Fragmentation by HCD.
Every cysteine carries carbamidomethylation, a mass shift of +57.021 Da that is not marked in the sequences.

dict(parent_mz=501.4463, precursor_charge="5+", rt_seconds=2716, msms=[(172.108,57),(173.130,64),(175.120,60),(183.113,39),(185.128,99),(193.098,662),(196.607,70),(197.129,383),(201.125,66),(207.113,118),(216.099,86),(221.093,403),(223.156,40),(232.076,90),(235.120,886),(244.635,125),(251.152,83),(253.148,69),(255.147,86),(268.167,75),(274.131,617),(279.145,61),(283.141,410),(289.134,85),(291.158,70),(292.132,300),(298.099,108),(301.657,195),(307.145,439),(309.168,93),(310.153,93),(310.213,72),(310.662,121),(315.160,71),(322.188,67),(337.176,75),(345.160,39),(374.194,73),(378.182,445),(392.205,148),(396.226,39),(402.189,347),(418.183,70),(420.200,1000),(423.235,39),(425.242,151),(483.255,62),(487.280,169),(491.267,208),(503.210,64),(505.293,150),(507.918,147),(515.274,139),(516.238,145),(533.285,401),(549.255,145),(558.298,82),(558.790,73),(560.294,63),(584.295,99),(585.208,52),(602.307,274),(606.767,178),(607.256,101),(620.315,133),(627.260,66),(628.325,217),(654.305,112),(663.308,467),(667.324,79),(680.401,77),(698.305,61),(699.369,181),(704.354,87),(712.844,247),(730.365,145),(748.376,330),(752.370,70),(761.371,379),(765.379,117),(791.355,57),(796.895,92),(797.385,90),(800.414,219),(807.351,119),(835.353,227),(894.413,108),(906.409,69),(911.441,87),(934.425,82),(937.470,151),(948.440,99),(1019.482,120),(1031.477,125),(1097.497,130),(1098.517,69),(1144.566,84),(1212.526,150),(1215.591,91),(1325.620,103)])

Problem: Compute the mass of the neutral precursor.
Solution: By the relation M = (m/z − 1.00728) × 5, M is 2502.195 Da.

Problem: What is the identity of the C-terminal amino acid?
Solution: K, lysine.

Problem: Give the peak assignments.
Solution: 307.145 -> y2; 378.182 -> y3; 491.267 -> y4; 628.325 -> y5; 699.369 -> y6; 800.414 -> y7; 937.470 -> y8; 1097.497 -> y9; 549.255 -> y9++; 1212.526 -> y10; 606.767 -> y10++; 1325.620 -> y11; 663.308 -> y11++; 712.844 -> y12++; 761.371 -> y13++; 507.918 -> y13+++; 796.895 -> y14++; 235.120 -> b2; 420.200 -> b4; 533.285 -> b5; 620.315 -> b6; 310.662 -> b6++; 748.376 -> b8; 911.441 -> b9; 289.134 -> y2-H2O; 654.305 -> y11-H2O++; 752.370 -> y13-H2O++; 274.131 -> b3-H2O; 402.189 -> b4-H2O; 515.274 -> b5-H2O; 602.307 -> b6-H2O; 301.657 -> b6-H2O++; 337.176 -> b7-H2O++; 730.365 -> b8-H2O; 894.413 -> b9-NH3; 392.205 -> a4; 505.293 -> a5; 173.130 -> int. IS-CO; 183.113 -> int. IS-H2O; 185.128 -> int. IA; 193.098 -> int. GY-CO; 197.129 -> int. PV; 201.125 -> int. IS; 216.099 -> int. SAG; 221.093 -> int. GY; 223.156 -> int. HI-CO; 232.076 -> int. AC; 251.152 -> int. HI; 268.167 -> int. APV; 283.141 -> int. PGQ; 292.132 -> int. AGY; 298.099 -> int. CH; 310.153 -> int. HTA; 310.213 -> int. PVL; 322.188 -> int. AHI; 345.160 -> int. IAC; 396.226 -> int. PGQI; 423.235 -> int. TAHI; 425.242 -> int. PVLD; 483.255 -> int. PGQIS

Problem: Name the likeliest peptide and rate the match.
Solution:
1. HPGQISAGYAPVLDCHTAHIACK, probability 0.99

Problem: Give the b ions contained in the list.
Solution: b2, b4, b5, b6, b8 and b9.

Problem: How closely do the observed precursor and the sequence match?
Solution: Expected m/z 501.4452; deviation +2.2 ppm.

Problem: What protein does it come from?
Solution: Elongation factor 1-alpha 1 (EEF1A1, P68104), residues 349 to 371.